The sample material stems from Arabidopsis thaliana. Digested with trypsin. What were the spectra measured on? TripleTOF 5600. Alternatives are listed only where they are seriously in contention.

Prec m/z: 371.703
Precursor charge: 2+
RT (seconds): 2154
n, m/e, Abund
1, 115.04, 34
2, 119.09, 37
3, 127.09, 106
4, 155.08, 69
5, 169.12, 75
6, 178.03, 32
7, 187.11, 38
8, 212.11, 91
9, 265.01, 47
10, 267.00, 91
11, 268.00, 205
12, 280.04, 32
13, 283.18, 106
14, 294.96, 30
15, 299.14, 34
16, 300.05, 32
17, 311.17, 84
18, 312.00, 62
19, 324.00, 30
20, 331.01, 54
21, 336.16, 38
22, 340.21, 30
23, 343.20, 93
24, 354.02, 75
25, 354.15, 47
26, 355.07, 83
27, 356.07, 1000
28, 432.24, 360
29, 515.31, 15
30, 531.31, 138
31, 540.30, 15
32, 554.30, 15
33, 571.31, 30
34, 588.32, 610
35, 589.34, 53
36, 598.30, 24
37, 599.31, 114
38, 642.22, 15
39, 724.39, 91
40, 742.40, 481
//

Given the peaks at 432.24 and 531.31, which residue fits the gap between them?
The residue mass of valine (V) is 99.07, which matches the gap of 99.07.

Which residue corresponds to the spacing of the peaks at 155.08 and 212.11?
The gap amounts to 57.03; the matching residue is glycine (G) at residue mass 57.02.

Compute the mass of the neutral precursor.
Subtract 1.00728 from the m/z and multiply the result by 2: 741.391 Da.

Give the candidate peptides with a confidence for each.
GPGVAWR - 90%

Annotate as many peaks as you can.
432.24 y3+, 531.31 y4+, 588.32 y5+, 343.20 y6++, 155.08 b2+, 212.11 b3+, 311.17 b4+, 127.09 a2+, 742.40 parent+

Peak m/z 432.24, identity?
m/z 432.24, ion y3+, the last 3 residues (AWR), charge 1+.

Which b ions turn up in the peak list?
b2, b3 and b4.